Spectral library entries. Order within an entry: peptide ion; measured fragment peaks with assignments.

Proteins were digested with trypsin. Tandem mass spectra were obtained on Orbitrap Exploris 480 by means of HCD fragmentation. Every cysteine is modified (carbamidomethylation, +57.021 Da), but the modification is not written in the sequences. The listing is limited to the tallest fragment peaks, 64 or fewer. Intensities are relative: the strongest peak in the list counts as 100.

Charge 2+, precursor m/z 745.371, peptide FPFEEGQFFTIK
120.080   100 [immonium F]
129.101   34 [y1-H2O]
130.086   22 [y1-NH3]
136.075   11
147.112   46 [y1]
169.133   25
173.128   13
175.118   6
183.148   12
187.107   16
189.085   7
197.127   12
201.122   11
211.143   12
215.103   11
217.133   53 [a2]
219.132   8
230.112   8
233.163   7
245.128   33 [b2]
249.122   8 [internal FT]
260.195   14 [y2]
280.163   11
284.159   10
292.127   9
294.180   7
298.174   7
328.185   9
347.226   8
361.242   10 [y3]
374.171   11 [internal PFE]
508.310   10 [y4]
566.802   9
567.299   9
609.316   7
613.328   8
655.377   11 [y5]
671.833   12 [y11²⁺]
688.300   6
735.890   6
772.381   9
783.416   7
784.391   10
785.368   10
835.357   9 [b7]
840.462   15 [y7]
871.450   8
883.415   10
912.448   7
913.455   11
914.453   12
969.501   20 [y8]
982.421   6 [b8]
1080.532   6 [y9-H2O]
1098.540   27 [y9]
1131.591   11
1132.595   13
1133.598   16
1141.563   8
1142.569   15
1229.603   10
1245.609   30 [y10]
1314.692   7
1342.663   11 [y11]
Estimated probability: 0.99

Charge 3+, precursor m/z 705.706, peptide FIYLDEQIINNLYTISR
111.093   18
119.082   17
120.080   82 [immonium F]
129.102   35
136.075   81 [immonium Y]
147.112   23
172.445   32
175.118   31 [y1]
200.139   44
233.165   59 [a2]
256.105   19
261.158   37 [b2]
262.149   20 [y2]
424.221   21 [b3]
475.149   18
476.283   45 [y4]
639.347   100 [y5]
649.532   20
909.425   25 [b7]
980.517   69 [y8]
1094.602   22
1245.349   23
Estimated probability: 0.99

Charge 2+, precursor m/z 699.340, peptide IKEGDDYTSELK
129.101   100 [y1-H2O]
130.086   5 [y1-NH3]
136.075   2 [immonium Y]
147.112   10 [y1]
195.111   1
197.163   2
225.158   2 [b2-NH3]
240.133   4 [internal KE-H2O]
242.185   10 [b2]
258.142   1 [internal KE]
260.195   9 [y2]
286.138   5
343.159   1
353.220   1 [b3-H2O]
371.227   7 [b3]
389.237   2 [y3]
399.112   2
476.269   6 [y4]
534.180   1
552.186   1
562.173   2
577.316   5 [y5]
580.185   1
633.792   1 [y11-H2O²⁺]
634.286   3 [y11-NH3²⁺]
642.797   23 [y11²⁺]
663.223   2
732.242   1
740.379   7 [y6]
750.250   2
768.264   1
855.403   5 [y7]
861.286   2
879.296   2
897.306   2
907.408   2
970.436   3 [y8]
992.396   1
1009.436   2 [b9]
1010.403   1
1025.398   3
1027.451   18 [y9]
1120.471   2 [b10-H2O]
1138.483   13 [b10]
1156.493   38 [y10]
1284.586   3 [y11]
Estimated probability: 0.99

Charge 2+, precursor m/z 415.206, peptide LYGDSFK
119.048   2
120.080   15 [immonium F]
129.102   22 [y1-H2O]
129.113   2
130.065   2
130.086   10 [y1-NH3]
136.075   100 [immonium Y]
143.117   6
147.112   25 [y1]
159.090   9
171.112   3
175.117   6
201.122   1
207.111   6
215.137   1
221.090   2 [internal YG]
242.076   3 [internal GDS-H2O]
248.160   6
249.158   46 [a2]
254.124   2
260.085   11 [internal GDS]
271.150   9
276.170   3 [y2-H2O]
277.154   4 [b2]
292.149   3
294.179   18 [y2]
304.162   2
320.691   3
336.118   4 [internal YGD]
361.148   6
361.240   2
363.138   1
363.198   2 [y3-H2O]
379.160   3
381.212   24 [y3]
389.144   5
405.141   4
417.245   2
418.698   2
423.149   4 [internal YGDS]
438.161   2
496.236   7 [y4]
522.281   2
523.276   2
524.213   4
525.209   2
530.327   8
535.249   5 [y5-H2O]
542.222   5
552.205   3
553.259   67 [y5]
555.255   1
570.220   2
583.295   2
603.361   3
641.367   2
658.388   6
695.331   2
698.310   5 [y6-H2O]
702.429   2
716.320   60 [y6]
729.421   6
763.351   2
853.423   2
Estimated probability: 0.99